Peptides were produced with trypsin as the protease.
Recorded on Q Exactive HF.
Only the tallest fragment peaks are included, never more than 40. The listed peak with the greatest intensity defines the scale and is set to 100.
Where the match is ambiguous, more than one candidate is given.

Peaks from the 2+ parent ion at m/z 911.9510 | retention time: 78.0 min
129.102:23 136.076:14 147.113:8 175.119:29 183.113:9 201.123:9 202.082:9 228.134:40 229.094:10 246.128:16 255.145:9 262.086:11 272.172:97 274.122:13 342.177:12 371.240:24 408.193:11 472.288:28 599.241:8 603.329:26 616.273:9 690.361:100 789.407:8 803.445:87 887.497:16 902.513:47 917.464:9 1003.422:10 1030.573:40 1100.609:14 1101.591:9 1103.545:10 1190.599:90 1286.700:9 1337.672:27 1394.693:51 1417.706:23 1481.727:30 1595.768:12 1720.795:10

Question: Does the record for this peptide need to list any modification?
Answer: Yes. What should be reported: carbamidomethylation on C7.

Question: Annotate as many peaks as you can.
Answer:
690.361	y6
272.172	y2
1190.599	y10
803.445	y7
1394.693	y12
902.513	y8
1030.573	y9
228.134	b2
1481.727	y13
175.119	y1
472.288	y4
1337.672	y11
603.329	y5
371.240	y3
1595.768	y14
342.177	b3
229.094	int. NN
1003.422	b9-NH3
202.082	int. NS
201.123	int. IS
183.113	int. IS-H2O
255.145	y2-NH3
616.273	b6-NH3

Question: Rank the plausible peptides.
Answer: LNNSGFC[Carbamidomethyl]QVISMTVPR (confidence 0.99)